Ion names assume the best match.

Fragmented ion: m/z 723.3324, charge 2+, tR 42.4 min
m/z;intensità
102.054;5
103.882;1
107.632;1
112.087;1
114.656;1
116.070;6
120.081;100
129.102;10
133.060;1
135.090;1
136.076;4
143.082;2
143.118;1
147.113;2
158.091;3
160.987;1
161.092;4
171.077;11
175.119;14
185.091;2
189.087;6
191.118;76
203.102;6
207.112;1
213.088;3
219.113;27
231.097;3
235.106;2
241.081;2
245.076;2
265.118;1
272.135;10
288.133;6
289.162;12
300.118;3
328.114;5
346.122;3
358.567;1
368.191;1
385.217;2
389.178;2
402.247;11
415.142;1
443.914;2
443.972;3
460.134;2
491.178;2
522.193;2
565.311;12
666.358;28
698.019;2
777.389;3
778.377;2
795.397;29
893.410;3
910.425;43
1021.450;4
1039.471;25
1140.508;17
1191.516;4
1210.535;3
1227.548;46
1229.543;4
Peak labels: 102.054 = imm(E) | 112.087 = imm(R-NH3) | 120.081 = imm(F) | 136.076 = imm(Y) | 158.091 = y1-NH3 | 161.092 = internal ST-CO | 171.077 = internal ST-H2O | 175.119 = y1 | 189.087 = internal ST | 191.118 = a2 | 203.102 = internal TE-CO | 207.112 = internal FS-CO | 213.088 = internal TE-H2O | 219.113 = b2 | 231.097 = internal TE | 235.106 = internal FS | 245.076 = internal ED | 265.118 = internal TY | 272.135 = y2-NH3 | 288.133 = b3-H2O | 289.162 = y2 | 328.114 = internal TED-H2O | 346.122 = internal TED | 385.217 = y3-NH3 | 389.178 = b4-H2O | 402.247 = y3 | 565.311 = y4 | 666.358 = y5 | 777.389 = y6-H2O | 778.377 = y6-NH3 | 795.397 = y6 | 910.425 = y7 | 1021.450 = y8-H2O | 1039.471 = y8 | 1140.508 = y9 | 1227.548 = y10
Sequences that fit:
1) AFSTEDETYLNR: 99%
Mods: none
Precursor mass error: +2.2 ppm
Matched intensity: 89%
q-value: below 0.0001
Neutral mass: 1444.650 Da
Residues the ladder does not order: A1-F2

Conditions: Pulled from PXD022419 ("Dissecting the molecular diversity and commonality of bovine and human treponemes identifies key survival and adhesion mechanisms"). Enzyme: trypsin. Instrument | Q Exactive.